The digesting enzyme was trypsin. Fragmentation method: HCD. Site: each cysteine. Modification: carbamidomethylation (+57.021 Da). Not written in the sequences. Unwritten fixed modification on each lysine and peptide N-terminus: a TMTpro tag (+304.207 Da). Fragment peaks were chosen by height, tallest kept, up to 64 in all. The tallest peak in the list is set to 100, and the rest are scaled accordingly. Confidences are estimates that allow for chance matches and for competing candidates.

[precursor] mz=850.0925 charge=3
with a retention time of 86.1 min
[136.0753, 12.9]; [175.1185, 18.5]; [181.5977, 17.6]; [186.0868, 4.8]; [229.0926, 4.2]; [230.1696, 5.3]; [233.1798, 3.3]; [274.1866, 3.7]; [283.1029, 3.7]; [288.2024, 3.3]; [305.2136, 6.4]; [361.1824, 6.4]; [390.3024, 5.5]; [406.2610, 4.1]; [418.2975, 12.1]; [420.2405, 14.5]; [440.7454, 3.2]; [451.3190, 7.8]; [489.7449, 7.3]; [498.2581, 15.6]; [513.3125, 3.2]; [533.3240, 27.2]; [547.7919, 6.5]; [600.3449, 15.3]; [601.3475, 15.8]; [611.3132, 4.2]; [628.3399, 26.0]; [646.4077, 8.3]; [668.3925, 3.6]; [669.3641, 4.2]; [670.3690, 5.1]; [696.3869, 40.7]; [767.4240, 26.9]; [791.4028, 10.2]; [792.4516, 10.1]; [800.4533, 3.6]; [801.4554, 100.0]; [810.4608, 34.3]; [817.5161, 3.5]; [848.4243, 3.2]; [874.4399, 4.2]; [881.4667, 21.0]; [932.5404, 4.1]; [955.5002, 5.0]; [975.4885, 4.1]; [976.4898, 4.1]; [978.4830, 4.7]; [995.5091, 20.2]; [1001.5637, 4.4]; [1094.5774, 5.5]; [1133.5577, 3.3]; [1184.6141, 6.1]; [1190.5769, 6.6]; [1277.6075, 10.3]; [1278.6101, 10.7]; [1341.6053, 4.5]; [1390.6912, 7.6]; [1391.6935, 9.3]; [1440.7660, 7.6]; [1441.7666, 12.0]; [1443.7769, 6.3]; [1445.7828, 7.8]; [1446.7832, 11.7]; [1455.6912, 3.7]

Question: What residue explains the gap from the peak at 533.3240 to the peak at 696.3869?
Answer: The distance between the peaks is 163.0629, which fits the residue mass of tyrosine (Y), 163.0633.

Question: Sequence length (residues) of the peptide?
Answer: Peptide length = 21 residues.

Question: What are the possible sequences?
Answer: DLYANNVLSGGTTM(+15.99)YPGIADR (confident)

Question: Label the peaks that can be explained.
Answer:
mz,ion
136.0753,imm Y
175.1185,y_1
305.2136,tag ion
361.1824,y_3
420.2405,b_1
533.3240,b_2
611.3132,y_6-NH3
628.3399,y_6
668.3925,a_3
696.3869,b_3
767.4240,b_4
791.4028,y_7
874.4399,y_8-CH4SO
881.4667,b_5
975.4885,y_9-CH4SO
976.4898,y_9-CH4SO M+1
978.4830,b_6-NH3
995.5091,b_6
1094.5774,b_7
1133.5577,y_11-CH4SO
1190.5769,y_12-CH4SO
1277.6075,y_13-CH4SO
1278.6101,y_13-CH4SO M+1
1341.6053,y_13
1390.6912,y_14-CH4SO
1391.6935,y_14-CH4SO M+1

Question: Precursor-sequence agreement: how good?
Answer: From the calculated m/z, 850.0939, an error of -1.7 ppm follows.

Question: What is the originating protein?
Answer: Actin, aortic smooth muscle (Acta2, P62737), residues 294 to 314 (shared; other genes: 3).

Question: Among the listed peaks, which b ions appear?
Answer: b1, b2, b3, b4, b5, b6 and b7.